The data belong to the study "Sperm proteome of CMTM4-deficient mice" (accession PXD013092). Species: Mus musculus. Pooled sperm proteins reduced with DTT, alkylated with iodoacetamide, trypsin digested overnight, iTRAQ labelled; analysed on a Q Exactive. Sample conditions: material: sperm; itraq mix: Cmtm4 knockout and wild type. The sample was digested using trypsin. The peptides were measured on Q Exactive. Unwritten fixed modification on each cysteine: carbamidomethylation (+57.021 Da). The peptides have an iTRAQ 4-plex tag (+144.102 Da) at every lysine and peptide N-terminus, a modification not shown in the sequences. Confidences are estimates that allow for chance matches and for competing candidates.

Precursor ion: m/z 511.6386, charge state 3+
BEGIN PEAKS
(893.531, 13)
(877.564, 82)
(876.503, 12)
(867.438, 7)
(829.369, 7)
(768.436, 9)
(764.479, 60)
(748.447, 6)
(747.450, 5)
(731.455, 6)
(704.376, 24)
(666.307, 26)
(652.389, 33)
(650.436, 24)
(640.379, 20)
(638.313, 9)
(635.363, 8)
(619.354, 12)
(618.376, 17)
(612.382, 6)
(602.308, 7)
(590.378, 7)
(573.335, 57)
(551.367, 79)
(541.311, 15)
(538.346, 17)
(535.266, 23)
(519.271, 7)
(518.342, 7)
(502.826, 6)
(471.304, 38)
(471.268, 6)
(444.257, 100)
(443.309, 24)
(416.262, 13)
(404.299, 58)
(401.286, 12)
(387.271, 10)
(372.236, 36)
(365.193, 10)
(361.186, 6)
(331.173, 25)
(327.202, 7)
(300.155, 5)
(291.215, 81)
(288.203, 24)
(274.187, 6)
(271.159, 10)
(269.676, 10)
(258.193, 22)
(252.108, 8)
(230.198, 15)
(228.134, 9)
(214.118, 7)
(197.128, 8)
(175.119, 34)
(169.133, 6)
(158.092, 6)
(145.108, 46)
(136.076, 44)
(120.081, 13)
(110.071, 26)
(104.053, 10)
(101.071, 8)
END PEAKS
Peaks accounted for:
- b3, 444.257
- intact tag, 145.108
- y1, 175.119
- y5, 652.389
- imm H, 110.071
- b2, 331.173
- y2, 288.203
- b5, 640.379
- y4, 538.346
- b4, 541.311
- y7, 893.531
- a3, 416.262
- y3, 401.286
- y7-NH3, 876.503
- int INH, 365.193
- y4^2+, 269.676
- b6, 768.436
- imm Q, 101.071
- y5-NH3, 635.363
- y1-NH3, 158.092
- a5, 612.382
- y6-NH3, 748.447
Interpretation: GELPVQINHILR - almost certain, 99%
PTMs: only the fixed ones | Monoisotopic mass: 1531.8956 Da | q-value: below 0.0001 | Source protein: Prominin-2 (Prom2, Q3UUY6) | Position in protein: 714-725 | Organism: Mus musculus | Residues the ladder does not order: G1-E2